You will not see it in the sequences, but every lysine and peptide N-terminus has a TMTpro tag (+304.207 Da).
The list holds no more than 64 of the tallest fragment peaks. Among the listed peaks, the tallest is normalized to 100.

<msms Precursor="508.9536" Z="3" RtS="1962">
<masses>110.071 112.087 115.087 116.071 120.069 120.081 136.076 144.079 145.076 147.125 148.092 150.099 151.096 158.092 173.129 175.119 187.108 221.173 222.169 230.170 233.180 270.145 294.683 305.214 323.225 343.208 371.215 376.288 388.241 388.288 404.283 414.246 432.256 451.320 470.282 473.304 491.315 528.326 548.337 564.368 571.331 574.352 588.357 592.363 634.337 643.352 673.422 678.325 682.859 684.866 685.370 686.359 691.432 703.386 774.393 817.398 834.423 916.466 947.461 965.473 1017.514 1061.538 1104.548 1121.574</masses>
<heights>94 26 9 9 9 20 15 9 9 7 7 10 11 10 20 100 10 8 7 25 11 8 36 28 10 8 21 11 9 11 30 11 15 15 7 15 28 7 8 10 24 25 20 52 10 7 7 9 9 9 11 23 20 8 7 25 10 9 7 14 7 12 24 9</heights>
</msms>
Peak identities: y1 +R (175.119), y3 +GR (388.241), y5 +TV (588.357), y5++ (294.683), y6 +D (703.386), y7 +M (834.423), y10 +STV (1121.574), b1 +V (404.283), b2 +S (491.315), b3 +T (592.363), b4 +V (691.432), y1-NH3 (158.092), y3-NH3 (371.215), y4-NH3 (470.282), y5-NH3 (571.331), y6-H2O (685.370), y6-NH3 (686.359), y7-NH3 (817.398), y8-NH3 (916.466), y9-NH3 (1017.514), y10-NH3 (1104.548), b2-H2O (473.304), b3-H2O (574.352), b4-H2O (673.422), a1 (376.288), a3 (564.368), int(TVGR) (414.246), R-NH3 immonium (112.087), intact tag (305.214)
Candidates, best first:
1) VSTVMDTVGRR [high]
Molecular formula: C57[13C]7H114N18[15N]2O20S
Calculated mass: 1523.8415 Da
Backbone bonds with an ion: 8 of 10
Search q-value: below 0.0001
Protein's organism: Homo sapiens

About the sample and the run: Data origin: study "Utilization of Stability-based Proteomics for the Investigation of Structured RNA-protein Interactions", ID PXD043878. Sample source (organism): Homo sapiens. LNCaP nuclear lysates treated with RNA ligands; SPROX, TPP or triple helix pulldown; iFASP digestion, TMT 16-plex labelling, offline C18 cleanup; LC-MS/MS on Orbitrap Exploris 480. Conditions of this sample: strain: LNCaP; material: nuclear lysate. Proteolysis was carried out with trypsin. Run on Orbitrap Exploris 480, fragmented with HCD.